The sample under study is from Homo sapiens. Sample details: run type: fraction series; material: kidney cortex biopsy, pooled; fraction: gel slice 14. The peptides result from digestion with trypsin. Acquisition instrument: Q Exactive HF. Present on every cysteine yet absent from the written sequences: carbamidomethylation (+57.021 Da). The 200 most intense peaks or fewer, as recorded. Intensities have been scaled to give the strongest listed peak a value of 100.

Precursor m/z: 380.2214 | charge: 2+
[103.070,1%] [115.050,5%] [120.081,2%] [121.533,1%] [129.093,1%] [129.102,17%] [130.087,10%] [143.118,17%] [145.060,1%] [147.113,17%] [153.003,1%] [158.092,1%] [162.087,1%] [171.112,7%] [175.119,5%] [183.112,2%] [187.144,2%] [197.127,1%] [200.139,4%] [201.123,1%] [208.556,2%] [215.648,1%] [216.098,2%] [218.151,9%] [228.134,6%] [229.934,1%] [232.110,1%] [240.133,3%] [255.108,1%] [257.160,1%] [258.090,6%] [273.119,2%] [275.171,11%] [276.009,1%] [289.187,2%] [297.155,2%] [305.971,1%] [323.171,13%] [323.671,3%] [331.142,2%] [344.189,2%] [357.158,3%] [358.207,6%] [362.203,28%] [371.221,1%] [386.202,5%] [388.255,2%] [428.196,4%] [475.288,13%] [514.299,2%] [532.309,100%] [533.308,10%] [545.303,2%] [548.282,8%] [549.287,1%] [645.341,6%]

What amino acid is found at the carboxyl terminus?
K, that is, lysine.

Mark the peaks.
532.309: y6; 362.203: y4; 143.118: internal GL-CO; 129.102: y1-H2O; 147.113: y1; 475.288: y5; 275.171: y3; 130.087: y1-NH3; 533.308: y6+i; 218.151: y2; 171.112: internal GL; 228.134: b3; 115.050: b2; 200.139: a3; 514.299: y6-H2O; 216.098: internal SGA; 344.189: y4-H2O; 257.160: y3-H2O; 201.123: y2-NH3; 145.060: internal SG

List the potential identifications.
GGLGLSGAK [near certain, 99%]